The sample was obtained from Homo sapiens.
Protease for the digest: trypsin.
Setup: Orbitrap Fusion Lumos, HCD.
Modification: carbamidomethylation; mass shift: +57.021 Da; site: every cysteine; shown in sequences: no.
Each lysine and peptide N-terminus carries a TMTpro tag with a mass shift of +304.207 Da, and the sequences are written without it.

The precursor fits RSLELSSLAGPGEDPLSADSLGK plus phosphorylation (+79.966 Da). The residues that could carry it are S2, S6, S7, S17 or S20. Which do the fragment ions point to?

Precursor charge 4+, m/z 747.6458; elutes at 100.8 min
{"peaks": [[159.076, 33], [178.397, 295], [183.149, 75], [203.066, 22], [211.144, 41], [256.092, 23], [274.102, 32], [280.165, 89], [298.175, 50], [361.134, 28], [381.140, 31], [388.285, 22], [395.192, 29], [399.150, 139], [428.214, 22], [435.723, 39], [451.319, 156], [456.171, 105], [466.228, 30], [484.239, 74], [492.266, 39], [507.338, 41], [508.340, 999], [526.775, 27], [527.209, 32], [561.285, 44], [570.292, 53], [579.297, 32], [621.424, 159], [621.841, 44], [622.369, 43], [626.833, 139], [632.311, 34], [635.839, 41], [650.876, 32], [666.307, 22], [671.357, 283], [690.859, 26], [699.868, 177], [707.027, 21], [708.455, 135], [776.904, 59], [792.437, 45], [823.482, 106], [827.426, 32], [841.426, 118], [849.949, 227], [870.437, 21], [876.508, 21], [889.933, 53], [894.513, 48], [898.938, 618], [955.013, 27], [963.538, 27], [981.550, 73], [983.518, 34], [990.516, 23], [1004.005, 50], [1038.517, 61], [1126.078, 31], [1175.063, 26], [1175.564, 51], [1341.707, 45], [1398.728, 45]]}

S2 is the modified position, so the peptide reads RS[+79.9663]LELSSLAGPGEDPLSADSLGK. Putting the modification on S2 matches b4^2 at 435.723, b5^2 at 492.266 and b5 at 983.518; putting it on S6 does not. The assignment to S2 agrees with b4^2 at 435.723, b5^2 at 492.266 and b5 at 983.518, while the assignment to S7 does not. The modification must be on S2, not on S17, to fit b9^2 at 671.357, b10^2 at 699.868 and b14^2 at 898.938.

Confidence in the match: 0.95
Matched peaks: 159.076 (internal SA); 183.149 (internal PL-28); 203.066 (internal DS); 211.144 (internal PL); 256.092 (internal SAD-18); 274.102 (internal SAD); 280.165 (internal PLS-18); 298.175 (internal PLS); 361.134 (internal SADS); 399.150 (internal PGED); 435.723 (b4^2); 451.319 (y1); 484.239 (internal PLSAD); 492.266 (b5^2); 508.340 (y2); 526.775 (b6-18^2); 570.292 (b7-18^2); 579.297 (b7^2); 621.424 (y3); 622.369 (b9-98^2); 626.833 (b8-18^2); 635.839 (b8^2); 650.876 (b10-98^2); 671.357 (b9^2); 690.859 (b10-18^2); 699.868 (b10^2); 708.455 (y4); 776.904 (b12^2); 792.437 (b13-98^2); 823.482 (y5); 841.426 (b13^2); 849.949 (b14-98^2); 870.437 (b4); 876.508 (y6-18); 889.933 (b14-18^2); 894.513 (y6); 898.938 (b14^2); 955.013 (b16-98^2); 963.538 (y7-18); 981.550 (y7); 983.518 (b5); 1004.005 (b16^2); 1038.517 (b17-18^2); 1175.063 (b20-18^2); 1175.564 (b20-17^2); 1341.707 (b9); 1398.728 (b10)